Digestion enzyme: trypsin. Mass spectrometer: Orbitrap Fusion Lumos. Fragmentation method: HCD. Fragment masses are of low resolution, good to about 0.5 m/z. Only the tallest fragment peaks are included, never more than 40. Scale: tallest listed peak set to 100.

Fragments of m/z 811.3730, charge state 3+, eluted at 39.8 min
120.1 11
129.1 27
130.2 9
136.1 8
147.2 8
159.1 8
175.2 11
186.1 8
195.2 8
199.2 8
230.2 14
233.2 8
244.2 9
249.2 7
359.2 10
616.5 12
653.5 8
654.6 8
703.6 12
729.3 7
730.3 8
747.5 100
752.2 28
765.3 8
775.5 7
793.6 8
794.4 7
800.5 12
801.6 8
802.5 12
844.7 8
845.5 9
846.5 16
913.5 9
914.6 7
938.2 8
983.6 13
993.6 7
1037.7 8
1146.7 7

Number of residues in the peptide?
It contains 21 residues.

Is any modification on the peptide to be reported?
Yes. Present: carbamidomethylation on C11.

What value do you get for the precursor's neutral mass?
2431.097 Da, from (m/z − 1.00728) × 3.

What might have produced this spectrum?
TQEAQGEWPVC[+57.0215]YHGTNLQSAR [99%]

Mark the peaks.
  752.2 y13²⁺
  846.5 y8
  230.2 b2
  983.6 y9
  703.6 y12²⁺
  175.2 y1
  359.2 b3
  913.5 b8-NH3
  159.1 immonium W
  938.2 y16²⁺
  136.1 immonium Y
  1037.7 y18²⁺
  1146.7 y10

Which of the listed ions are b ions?
b2 and b3.

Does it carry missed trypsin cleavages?
None present.